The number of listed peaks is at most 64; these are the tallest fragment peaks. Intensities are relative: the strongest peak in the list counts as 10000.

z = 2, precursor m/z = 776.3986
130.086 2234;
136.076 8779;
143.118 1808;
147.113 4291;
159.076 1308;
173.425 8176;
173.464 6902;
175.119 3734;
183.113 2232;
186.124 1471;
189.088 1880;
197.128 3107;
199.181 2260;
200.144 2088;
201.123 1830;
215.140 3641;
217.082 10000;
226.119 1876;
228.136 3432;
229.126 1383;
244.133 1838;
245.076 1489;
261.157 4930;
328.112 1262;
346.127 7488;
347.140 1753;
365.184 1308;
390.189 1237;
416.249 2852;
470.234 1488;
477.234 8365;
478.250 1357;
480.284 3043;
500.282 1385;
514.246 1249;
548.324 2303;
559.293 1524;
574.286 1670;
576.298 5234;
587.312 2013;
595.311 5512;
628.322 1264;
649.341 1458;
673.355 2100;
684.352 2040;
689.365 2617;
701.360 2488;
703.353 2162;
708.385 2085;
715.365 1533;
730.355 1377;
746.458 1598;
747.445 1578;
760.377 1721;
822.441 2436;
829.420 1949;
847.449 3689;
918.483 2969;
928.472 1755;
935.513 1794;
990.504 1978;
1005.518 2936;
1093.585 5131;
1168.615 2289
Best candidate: TDEIGTLNLN(deam)GYIK
Estimated probability: 99%
Modified residues: deamidation on N10 | Formula: C68H110N16O25 | Intensity explained: 33% | Protein match: Efflux transporter, RND family, MFP subunit (HMPREF0397_1343, D5RDQ8) | Residues: 48-61 | Protein's organism: Fusobacterium nucleatum | Order not fixed by the main ion series: T1-D2, G5-T6, G11-I13
Peaks accounted for: {"y1-NH3": 130.086, "imm Y": 136.076, "y1": 147.113, "a2": 189.088, "b2": 217.082, "b3-H2O": 328.112, "b3": 346.127, "y4": 480.284, "y5": 595.311, "y6": 708.385, "b7": 730.355, "y7": 822.441, "y8-NH3": 918.483, "y8": 935.513, "y10": 1093.585}

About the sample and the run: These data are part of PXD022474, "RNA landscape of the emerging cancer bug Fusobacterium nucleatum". Sample from Fusobacterium nucleatum subsp. nucleatum ATCC 23726. Sample details: strain: ATCC 23726. Digest: trypsin. These are HCD spectra acquired on Orbitrap Fusion.